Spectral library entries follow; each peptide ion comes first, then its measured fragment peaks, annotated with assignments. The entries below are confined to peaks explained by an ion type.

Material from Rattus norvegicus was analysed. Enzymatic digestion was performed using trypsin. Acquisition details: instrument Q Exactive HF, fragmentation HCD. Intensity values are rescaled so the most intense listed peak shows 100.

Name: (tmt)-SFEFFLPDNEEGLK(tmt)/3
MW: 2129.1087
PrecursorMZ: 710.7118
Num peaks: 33
102.06 8 E immonium
120.08 60 F immonium
185.09 6 int(PD-28)
213.09 15 int(PD)
230.17 23 intact tag
244.09 5 int(NE)
259.09 5 int(EE)
317.20 4 b1
327.13 20 int(PDN)
376.28 84 y1
456.17 21 int(PDNE)
464.28 4 b2
489.36 26 y2
546.38 77 y3
556.79 4 y8-18^2
557.29 10 y8-17^2
565.80 17 y8^2
585.22 9 int(PDNEE)
593.31 26 b3
657.42 8 y4-18
675.42 42 y4
740.38 73 b4
786.46 7 y5-18
804.47 11 y5
859.46 15 a5
887.45 100 b5
918.51 12 y6
1000.54 61 b6
1033.53 12 y7
1112.58 4 y8-18
1113.57 10 y8-17
1130.59 31 y8
1212.62 4 b8
Conf.: high

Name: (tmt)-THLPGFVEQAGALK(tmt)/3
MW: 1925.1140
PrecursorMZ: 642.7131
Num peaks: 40
101.07 11 Q immonium
110.07 9 H immonium
120.08 9 F immonium
155.08 12 int(PG)
200.10 6 int(QA)
230.17 25 intact tag
240.10 8 int(EQ-18)
258.11 6 int(EQ)
291.18 4 b3^2
302.15 19 int(PGF)
331.22 5 b1
339.71 4 b4^2
357.18 4 int(VEQ)
368.22 34 b5^2
376.28 61 y1
401.22 7 int(PGFV)
441.76 47 b6^2
468.28 37 b2
489.36 46 y2
491.29 23 b7^2
530.26 8 int(PGFVE)
553.37 11 a3
555.81 32 b8^2
560.40 24 y3
581.36 89 b3
610.84 4 b9-18^2
617.42 100 y4
619.84 17 b9^2
655.36 8 b10^2
658.32 7 int(PGFVEQ)
688.46 59 y5
735.44 8 b5
799.49 11 y6-17
816.51 14 y6
854.51 7 a6
882.50 21 b6
928.54 5 y7-17
945.56 16 y7
981.57 12 b7
1110.62 13 b8
Conf.: high